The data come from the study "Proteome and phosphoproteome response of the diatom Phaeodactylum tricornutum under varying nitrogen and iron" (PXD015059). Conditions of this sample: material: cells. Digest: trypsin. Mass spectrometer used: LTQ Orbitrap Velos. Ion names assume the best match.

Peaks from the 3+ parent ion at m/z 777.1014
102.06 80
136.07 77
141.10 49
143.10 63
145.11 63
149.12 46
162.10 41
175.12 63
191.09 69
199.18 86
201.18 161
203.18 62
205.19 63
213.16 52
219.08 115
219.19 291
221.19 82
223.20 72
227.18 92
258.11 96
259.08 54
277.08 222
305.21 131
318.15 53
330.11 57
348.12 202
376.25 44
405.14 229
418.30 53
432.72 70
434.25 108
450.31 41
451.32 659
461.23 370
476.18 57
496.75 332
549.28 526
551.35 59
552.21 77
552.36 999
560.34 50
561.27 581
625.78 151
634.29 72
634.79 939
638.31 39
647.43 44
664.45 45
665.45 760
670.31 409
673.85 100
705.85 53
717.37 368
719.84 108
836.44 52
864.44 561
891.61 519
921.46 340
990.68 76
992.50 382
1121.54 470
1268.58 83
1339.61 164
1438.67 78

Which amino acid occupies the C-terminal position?
Lysine (K)

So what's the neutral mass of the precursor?
Applying (m/z − 1.00728) × 3 yields 2328.282 Da.

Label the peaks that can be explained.
Imm-E: 102.06
int. M(+15.99)A-CO: 191.09
int. LL-CO: 199.18
int. VL: 213.16
int. M(+15.99)A: 219.08
int. LL: 227.18
int. GAE: 258.11
int. EM(+15.99): 277.08
whole tag: 305.21
int. M(+15.99)AV: 318.15
int. AEM(+15.99)-H2O: 330.11
int. AEM(+15.99): 348.12
int. GAEM(+15.99): 405.14
b1: 434.25
y1: 451.32
b2: 549.28
y2: 552.36
y3-H2O: 647.43
y3: 665.45
b4: 717.37
a5: 836.44
b5: 864.44
y5: 891.61
b6: 921.46
y6: 990.68
b7: 992.50
b8: 1121.54
b9: 1268.58
b10: 1339.61
b11: 1438.67

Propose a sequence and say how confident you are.
(+304.21)-Q(+0.98)DPAFGAEM(+15.99)AVLLLTK(+304.21) (firm)

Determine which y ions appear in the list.
y1, y2, y3, y5 and y6.

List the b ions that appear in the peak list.
b1, b2, b4, b5, b6, b7, b8, b9, b10 and b11.

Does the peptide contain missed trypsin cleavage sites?
Missed cleavages: none.

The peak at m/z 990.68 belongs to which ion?
Assignment for m/z 990.68: y6, i.e. the last 6 residues (VLLLTK), charge 1+.